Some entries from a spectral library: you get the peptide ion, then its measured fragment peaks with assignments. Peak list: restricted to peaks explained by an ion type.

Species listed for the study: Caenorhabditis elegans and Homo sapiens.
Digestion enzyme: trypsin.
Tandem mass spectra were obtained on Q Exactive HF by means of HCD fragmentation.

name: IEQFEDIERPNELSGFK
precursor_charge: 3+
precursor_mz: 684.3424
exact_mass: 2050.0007
mzs: [147.113,215.139,240.134,243.133,258.145,294.182,351.202,371.192,438.232,645.344,702.859,758.371,767.384,840.918,841.413,960.454]
intensities: [100.0,99.7,24.6,58.4,17.2,21.3,17.2,19.5,24.9,30.3,35.5,20.0,28.4,45.8,53.8,19.7]
assignment: ["y1","a2","internal LSG-H2O","b2","internal LSG","y2","y3","b3","y4","y11 2+","y12 2+","y13-H2O 2+","y13 2+","y14 2+","y14 2+ isotope","y16-H2O 2+"]
Certainty: 99%

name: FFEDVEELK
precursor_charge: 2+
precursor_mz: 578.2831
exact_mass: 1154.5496
mzs: [84.045,84.082,86.097,102.055,120.081,129.103,130.087,147.113,201.124,229.117,245.077,249.124,259.094,260.197,267.149,277.118,295.144,326.134,344.145,358.162,371.229,389.238,392.145,473.188,500.271,518.281,617.354,732.381,843.419,861.422,1008.492]
intensities: [3.4,4.4,26.0,4.8,100.0,7.4,4.4,8.6,3.0,3.2,2.1,4.0,3.8,7.8,28.5,2.6,4.5,2.3,3.7,2.9,3.7,3.3,2.6,3.1,1.6,3.0,4.6,5.4,3.0,11.6,4.7]
assignment: ["imm E-H2O","imm K-NH3","imm L/I","imm E","imm F","y1-H2O","y1-NH3","y1","internal VE-CO","internal VE","internal ED","internal FE-CO","internal EE","y2","a2","internal FE","b2","internal EDV-H2O","internal EDV","internal VEE","y3-H2O","y3","internal FED","internal EDVE","y4-H2O","y4","y5","y6","y7-H2O","y7","y8"]
Certainty: 99%